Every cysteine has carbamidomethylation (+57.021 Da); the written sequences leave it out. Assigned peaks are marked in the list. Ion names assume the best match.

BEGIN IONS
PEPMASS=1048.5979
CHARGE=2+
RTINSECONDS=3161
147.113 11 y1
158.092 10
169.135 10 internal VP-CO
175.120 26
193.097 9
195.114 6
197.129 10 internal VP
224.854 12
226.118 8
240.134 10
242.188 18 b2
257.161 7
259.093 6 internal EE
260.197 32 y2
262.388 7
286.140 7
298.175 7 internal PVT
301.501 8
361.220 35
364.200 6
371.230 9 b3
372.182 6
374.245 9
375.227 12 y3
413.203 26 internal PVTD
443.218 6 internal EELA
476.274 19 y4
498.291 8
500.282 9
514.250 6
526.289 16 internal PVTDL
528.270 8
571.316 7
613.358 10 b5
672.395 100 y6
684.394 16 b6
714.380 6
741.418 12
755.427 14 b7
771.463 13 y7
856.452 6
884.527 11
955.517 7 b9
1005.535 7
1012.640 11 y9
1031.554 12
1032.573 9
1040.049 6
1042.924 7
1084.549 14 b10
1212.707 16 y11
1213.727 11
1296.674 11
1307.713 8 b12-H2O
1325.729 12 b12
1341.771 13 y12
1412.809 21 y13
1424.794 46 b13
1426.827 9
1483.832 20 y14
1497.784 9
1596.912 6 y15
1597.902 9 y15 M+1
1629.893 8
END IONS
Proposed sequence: LKEELAAEAEKLVPVTDLK (confidence 0.99)
Modifications: none | Molecular formula: C94H162N22O31 | Matched intensity: 61% | Bond coverage: 15 of 18 | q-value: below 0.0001 | Order not fixed by the main ion series: L1-K2, K11-L12, P14-V15

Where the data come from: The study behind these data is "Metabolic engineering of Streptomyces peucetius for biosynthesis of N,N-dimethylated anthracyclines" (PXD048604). Sample source (organism): Streptomyces peucetius subsp. caesius. enzyme=trypsin. For these measurements the instrument was Q Exactive HF and fragmentation was done by HCD.